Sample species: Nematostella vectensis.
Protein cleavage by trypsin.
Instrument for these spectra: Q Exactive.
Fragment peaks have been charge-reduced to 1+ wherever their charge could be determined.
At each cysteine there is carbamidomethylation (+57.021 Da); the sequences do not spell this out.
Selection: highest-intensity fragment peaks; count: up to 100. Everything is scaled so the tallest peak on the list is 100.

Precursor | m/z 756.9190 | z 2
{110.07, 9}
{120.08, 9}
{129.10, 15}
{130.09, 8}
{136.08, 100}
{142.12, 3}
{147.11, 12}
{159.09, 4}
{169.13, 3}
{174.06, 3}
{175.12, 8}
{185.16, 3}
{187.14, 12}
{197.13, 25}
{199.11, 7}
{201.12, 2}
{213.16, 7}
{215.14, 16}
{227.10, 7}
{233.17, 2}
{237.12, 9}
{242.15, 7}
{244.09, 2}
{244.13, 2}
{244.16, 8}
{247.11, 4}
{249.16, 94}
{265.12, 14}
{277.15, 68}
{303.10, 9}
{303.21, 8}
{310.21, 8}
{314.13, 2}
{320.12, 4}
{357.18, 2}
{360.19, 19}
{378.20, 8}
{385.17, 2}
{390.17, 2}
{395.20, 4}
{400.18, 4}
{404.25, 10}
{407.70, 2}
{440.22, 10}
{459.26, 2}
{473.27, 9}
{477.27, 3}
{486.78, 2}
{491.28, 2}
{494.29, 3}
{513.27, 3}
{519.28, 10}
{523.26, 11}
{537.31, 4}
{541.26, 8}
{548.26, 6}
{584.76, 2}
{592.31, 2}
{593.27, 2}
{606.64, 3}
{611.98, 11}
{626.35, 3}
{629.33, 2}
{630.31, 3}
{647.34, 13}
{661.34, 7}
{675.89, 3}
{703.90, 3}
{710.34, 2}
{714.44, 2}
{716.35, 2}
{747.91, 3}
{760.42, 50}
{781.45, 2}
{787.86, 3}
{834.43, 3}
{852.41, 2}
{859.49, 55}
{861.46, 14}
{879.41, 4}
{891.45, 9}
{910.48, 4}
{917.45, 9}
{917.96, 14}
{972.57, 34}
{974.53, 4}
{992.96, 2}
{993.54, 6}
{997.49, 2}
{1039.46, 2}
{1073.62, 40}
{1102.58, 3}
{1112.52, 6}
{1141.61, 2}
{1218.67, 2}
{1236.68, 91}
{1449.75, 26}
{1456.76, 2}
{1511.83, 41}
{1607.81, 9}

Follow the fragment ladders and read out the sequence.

Converting the precursor at m/z 756.9190 (2+) to neutral mass gives 1511.823 Da.

y series, read from the C-terminus, beginning at water plus a proton (19.018):
y1 147.11: +128.09 = K
y3 404.25: +257.14 = tentatively E + K, or R + T, order unknown
y4 519.28: +115.03 = D
y5 647.34: +128.06 = Q
y6 760.42: +113.08 = L/I
y7 859.49: +99.07 = V
y8 972.57: +113.08 = L/I
y9 1073.62: +101.05 = T
y10 1236.68: +163.06 = Y
Whole peptide (MH+) minus the last y ion: 276.15 = tentatively L/I + Y, order unknown

b ladder (N-terminus first), start = proton (1.007):
b2 277.15: +276.14 = tentatively L/I + Y, order unknown
b3 440.22: +163.07 = Y
b4 541.26: +101.04 = T

So far the sequence reads [276.14 Da]YTLVLQD[257.14 Da]K, with masses in place of the unread parts. I and L are not distinguished.

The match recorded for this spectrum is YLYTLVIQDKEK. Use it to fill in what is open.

Gap 276.14 -> YL (276.147)
Gap 257.14 -> KE (257.138)
The whole peptide comes to 1511.824 Da, against 1511.823 measured.

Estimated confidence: almost certain
Ions assigned: y1-H2O (129.10); y1-NH3 (130.09); immonium Y (136.08); y1 (147.11); int(LV-CO) (185.16); int(TL-CO) (187.14); int(TL-H2O) (197.13); int(LV) (213.16); int(TL) (215.14); int(YT-CO) (237.12); int(IQ) (242.15); int(QD) (244.09); int(DK) (244.13); int(YT-H2O) (247.11); a2 (249.16); int(YT) (265.12); b2 (277.15); int(IQD) (357.18); int(LYT-H2O) (360.19); int(LYT) (378.20); y3 (404.25); b3 (440.22); int(YTLV) (477.27); y8^2 (486.78); int(LYTL) (491.28); a4 (513.27); y4 (519.28); b4-H2O (523.26); y9^2 (537.31); b4 (541.26); y5-H2O (629.33); y5-NH3 (630.31); y5 (647.34); parent-H2O^2 (747.91); y6 (760.42); y7 (859.49); y8 (972.57); y9 (1073.62); y10-H2O (1218.67); y10 (1236.68)